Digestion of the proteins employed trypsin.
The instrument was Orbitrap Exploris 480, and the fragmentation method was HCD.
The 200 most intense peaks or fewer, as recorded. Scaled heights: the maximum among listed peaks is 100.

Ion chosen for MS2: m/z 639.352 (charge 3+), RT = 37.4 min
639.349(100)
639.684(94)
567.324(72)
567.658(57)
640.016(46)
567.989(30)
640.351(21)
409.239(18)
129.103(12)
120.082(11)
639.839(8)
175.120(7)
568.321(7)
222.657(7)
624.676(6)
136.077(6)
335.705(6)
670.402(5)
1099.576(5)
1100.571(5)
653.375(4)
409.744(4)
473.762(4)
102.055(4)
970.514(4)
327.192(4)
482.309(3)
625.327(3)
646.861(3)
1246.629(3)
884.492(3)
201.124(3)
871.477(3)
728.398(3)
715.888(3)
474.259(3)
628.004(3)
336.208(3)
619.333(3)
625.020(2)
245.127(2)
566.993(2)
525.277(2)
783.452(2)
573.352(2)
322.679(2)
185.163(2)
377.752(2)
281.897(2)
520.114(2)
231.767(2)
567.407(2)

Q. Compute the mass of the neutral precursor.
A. Result 1915.034 Da; calc: (m/z − 1.00728) × 3.

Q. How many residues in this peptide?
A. It has 15 residues.

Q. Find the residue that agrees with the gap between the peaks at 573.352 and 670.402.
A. The two peaks differ by 97.050; this matches proline (P), residue mass 97.053.

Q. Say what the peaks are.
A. 175.120 (y1); 222.657 (y3(2+)); 573.352 (y4); 670.402 (y5); 335.705 (y5(2+)); 409.239 (y6(2+)); 473.762 (y7(2+)); 715.888 (y11(2+)); 567.324 (y13(3+)); 728.398 (b6); 970.514 (b8); 1099.576 (b9); 1246.629 (b10); 871.477 (b14(2+)); 653.375 (y5-NH3); 327.192 (y5-NH3(2+)); 639.349 (p(3+)); 102.055 (immonium E); 120.082 (immonium F); 336.208 (y5(2+) iso1); 409.744 (y6(2+) iso1); 474.259 (y7(2+) iso1); 567.658 (y13(3+) iso1); 567.989 (y13(3+) iso2); 568.321 (y13(3+) iso3); 639.684 (p(3+) iso1); 640.016 (p(3+) iso2); 640.351 (p(3+) iso3); 1100.571 (b9 iso1)

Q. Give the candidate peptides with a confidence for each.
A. TDIRELLEEFPEIRR
Match confidence: high, 99%